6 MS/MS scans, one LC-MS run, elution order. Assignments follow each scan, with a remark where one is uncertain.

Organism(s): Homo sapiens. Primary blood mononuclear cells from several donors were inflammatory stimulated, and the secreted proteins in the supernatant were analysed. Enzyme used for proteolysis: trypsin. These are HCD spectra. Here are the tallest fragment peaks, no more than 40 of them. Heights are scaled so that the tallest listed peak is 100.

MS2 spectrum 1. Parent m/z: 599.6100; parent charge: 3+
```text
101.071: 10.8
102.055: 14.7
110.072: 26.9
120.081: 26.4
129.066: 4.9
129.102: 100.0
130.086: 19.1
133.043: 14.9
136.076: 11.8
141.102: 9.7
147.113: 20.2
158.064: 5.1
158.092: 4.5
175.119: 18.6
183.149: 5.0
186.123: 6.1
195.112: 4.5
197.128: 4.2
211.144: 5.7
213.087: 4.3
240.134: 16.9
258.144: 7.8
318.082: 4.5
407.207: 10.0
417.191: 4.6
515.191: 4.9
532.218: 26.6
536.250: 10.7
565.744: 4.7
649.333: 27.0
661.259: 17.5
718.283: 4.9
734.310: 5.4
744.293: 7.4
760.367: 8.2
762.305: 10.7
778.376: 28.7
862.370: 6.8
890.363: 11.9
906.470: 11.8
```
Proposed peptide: RMEDETQ[+0.9840]KELETMR, 60%; RMEDETQKELETMR via the M+1 peak, 35%
Deamidation and a 13C precursor both add about 1 Da.
Observed mass: 1795.808 Da
Marked peaks, assuming the first: {"102.055": "imm. E", "158.092": "y_1-17", "175.119": "y_1", "407.207": "y_3", "417.191": "b_3", "515.191": "b_4-17", "532.218": "b_4", "536.250": "y_4", "565.744": "b_9-18(2+)", "649.333": "y_5", "661.259": "b_5", "734.310": "a_6", "744.293": "b_6-18", "760.367": "y_6-18", "762.305": "b_6", "778.376": "y_6", "906.470": "y_7"}

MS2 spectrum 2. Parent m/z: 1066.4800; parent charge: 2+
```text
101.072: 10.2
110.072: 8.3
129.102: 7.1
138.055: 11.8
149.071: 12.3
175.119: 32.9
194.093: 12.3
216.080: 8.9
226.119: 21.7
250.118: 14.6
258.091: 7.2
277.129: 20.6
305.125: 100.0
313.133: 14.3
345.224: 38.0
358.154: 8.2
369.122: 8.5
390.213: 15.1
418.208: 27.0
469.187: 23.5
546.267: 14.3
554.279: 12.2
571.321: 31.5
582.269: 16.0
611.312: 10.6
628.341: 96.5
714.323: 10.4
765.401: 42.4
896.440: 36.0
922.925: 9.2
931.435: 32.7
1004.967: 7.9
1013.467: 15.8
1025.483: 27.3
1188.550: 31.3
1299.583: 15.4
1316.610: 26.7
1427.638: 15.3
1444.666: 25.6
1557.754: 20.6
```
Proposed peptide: [+42.0106]-M[+15.9949]C[+57.0215]PQLQQYEMHGPEGLR, 90%
Share of listed intensity explained: 56% | Observed mass: 2130.945 Da
Marked peaks: {"101.072": "imm. Q", "110.072": "imm. H", "175.119": "y_1", "226.119": "int PQ", "258.091": "int C[+57.0215]P", "345.224": "y_3", "571.321": "y_5", "611.312": "y_6-17", "628.341": "y_6", "714.323": "y_12-17(2+)", "765.401": "y_7", "896.440": "y_8", "1025.483": "y_9", "1188.550": "y_10", "1299.583": "y_11-17", "1316.610": "y_11", "1427.638": "y_12-17", "1444.666": "y_12", "1557.754": "y_13"}

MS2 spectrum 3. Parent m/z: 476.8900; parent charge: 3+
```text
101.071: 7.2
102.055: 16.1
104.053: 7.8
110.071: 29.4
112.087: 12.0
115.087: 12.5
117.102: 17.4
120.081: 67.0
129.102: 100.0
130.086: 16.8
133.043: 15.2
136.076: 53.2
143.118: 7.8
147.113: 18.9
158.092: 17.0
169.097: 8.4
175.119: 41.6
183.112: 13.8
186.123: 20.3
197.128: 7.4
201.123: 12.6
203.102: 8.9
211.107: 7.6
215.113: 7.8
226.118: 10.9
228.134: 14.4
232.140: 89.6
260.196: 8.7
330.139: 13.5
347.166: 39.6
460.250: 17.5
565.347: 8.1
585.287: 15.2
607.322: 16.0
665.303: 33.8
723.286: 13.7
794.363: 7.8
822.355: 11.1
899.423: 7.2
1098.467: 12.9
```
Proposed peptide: VC[+57.0215]NRYEFLN[+0.9840]GR, 90%
Share of listed intensity explained: 57% | Observed mass: 1427.648 Da
Marked peaks: {"102.055": "imm. E", "112.087": "imm. R-17", "120.081": "imm. F", "133.043": "imm. C(cam)", "136.076": "imm. Y", "158.092": "y_1-17", "175.119": "y_1", "215.113": "y_2-17", "232.140": "y_2", "330.139": "y_3-17", "347.166": "y_3", "460.250": "y_4", "585.287": "y_9(2+)", "607.322": "y_5", "665.303": "y_10(2+)", "794.363": "a_6", "822.355": "b_6", "899.423": "y_7"}

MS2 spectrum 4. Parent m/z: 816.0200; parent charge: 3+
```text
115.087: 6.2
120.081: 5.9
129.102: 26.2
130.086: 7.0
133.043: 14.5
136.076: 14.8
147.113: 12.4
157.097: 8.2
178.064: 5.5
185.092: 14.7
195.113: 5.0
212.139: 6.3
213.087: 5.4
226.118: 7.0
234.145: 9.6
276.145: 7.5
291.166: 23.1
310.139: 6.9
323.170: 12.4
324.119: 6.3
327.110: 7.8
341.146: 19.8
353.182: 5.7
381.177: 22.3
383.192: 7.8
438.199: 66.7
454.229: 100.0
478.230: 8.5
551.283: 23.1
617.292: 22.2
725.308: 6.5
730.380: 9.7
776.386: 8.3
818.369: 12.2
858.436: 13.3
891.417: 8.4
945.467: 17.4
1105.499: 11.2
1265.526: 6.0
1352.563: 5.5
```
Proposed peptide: [+42.0106]-M[+15.9949]LADAPPQDPSC[+57.0215]C[+57.0215]SGALYYGSK, 99%
Share of listed intensity explained: 78% | Observed mass: 2445.038 Da
Marked peaks: {"129.102": "y_1-18", "130.086": "y_1-17", "133.043": "imm. C(cam)", "136.076": "imm. Y", "147.113": "y_1", "157.097": "int PS-28", "185.092": "int PS", "195.113": "int PP", "213.087": "int DP", "226.118": "int PQ", "234.145": "y_2", "291.166": "y_3", "323.170": "int PPQ", "341.146": "int PQD", "381.177": "int DAPP", "438.199": "int PPQD", "454.229": "y_4", "617.292": "y_5", "725.308": "y_13(2+)", "730.380": "y_6", "858.436": "y_8", "945.467": "y_9", "1105.499": "y_10", "1265.526": "y_11", "1352.563": "y_12"}

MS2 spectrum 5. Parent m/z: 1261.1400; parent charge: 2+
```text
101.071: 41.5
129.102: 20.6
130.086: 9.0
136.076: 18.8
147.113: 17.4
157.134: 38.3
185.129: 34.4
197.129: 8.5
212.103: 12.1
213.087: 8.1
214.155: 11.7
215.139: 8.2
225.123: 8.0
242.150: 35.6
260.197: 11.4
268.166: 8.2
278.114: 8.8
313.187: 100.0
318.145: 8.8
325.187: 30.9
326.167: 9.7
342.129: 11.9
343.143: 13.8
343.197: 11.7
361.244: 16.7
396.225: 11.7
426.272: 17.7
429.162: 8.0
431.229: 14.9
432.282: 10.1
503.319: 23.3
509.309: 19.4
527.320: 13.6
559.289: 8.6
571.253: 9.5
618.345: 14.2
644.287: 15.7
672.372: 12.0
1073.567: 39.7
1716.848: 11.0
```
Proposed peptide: AIQLTYNPDESSKPNMIDAATLK via the M+1 peak, 90%
Share of listed intensity explained: 90% | Observed mass: 2520.265 Da (M+1 peak)
Marked peaks: {"101.071": "imm. Q", "129.102": "y_1-18", "130.086": "y_1-17", "136.076": "imm. Y", "147.113": "y_1", "157.134": "a_2", "185.129": "b_2", "197.129": "int LT-18", "212.103": "int NP", "213.087": "int PD", "214.155": "int IQ-28", "215.139": "int LT", "242.150": "int IQ", "260.197": "y_2", "278.114": "int YN", "313.187": "b_3", "325.187": "int QLT-18", "342.129": "int PDE", "343.143": "int PNM", "343.197": "int QLT", "361.244": "y_3", "426.272": "b_4", "429.162": "int PDES", "432.282": "y_4", "503.319": "y_5", "509.309": "b_5-18", "527.320": "b_5", "571.253": "int PNMID", "618.345": "y_6", "644.287": "int PDESSK", "672.372": "b_6-18", "1073.567": "y_10", "1716.848": "y_16"}

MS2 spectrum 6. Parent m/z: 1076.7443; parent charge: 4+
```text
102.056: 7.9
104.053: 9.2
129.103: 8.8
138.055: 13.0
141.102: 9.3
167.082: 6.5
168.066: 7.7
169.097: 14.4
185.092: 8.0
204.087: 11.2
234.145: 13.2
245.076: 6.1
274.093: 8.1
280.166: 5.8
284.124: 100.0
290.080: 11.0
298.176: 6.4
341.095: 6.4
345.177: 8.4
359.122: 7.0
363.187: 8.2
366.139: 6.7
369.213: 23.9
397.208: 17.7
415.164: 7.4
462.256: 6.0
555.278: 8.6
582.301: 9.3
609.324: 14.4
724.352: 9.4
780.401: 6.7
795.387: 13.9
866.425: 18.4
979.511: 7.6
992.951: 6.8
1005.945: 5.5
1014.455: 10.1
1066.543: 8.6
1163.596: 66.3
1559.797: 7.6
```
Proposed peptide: [+43.0058]-EC[+57.0215]C[+57.0215]EKPLLEKSHC[+57.0215]IAEVENDEMPADLPSLAADFVESK, 90%
Share of listed intensity explained: 89% | Observed mass: 4302.948 Da
Marked peaks: {"102.056": "imm. E", "104.053": "imm. M", "129.103": "y_1-18", "141.102": "int PA-28", "167.082": "int PS-18", "169.097": "int PA", "185.092": "int PS", "234.145": "y_2", "245.076": "int DE", "280.166": "int LPS-18", "284.124": "int PAD", "290.080": "int C[+57.0215]E", "298.176": "int LPS", "345.177": "y_3-18", "359.122": "int END", "363.187": "y_3", "369.213": "int PSLA", "397.208": "int PADL", "415.164": "int MPAD", "462.256": "y_4", "555.278": "int PSLAAD", "582.301": "y_11(2+)", "609.324": "y_5", "724.352": "y_6", "780.401": "y_15(2+)", "795.387": "y_7", "866.425": "y_8", "979.511": "y_9", "1005.945": "b_16-17(2+)", "1014.455": "b_16(2+)", "1066.543": "y_10", "1163.596": "y_11", "1559.797": "y_15"}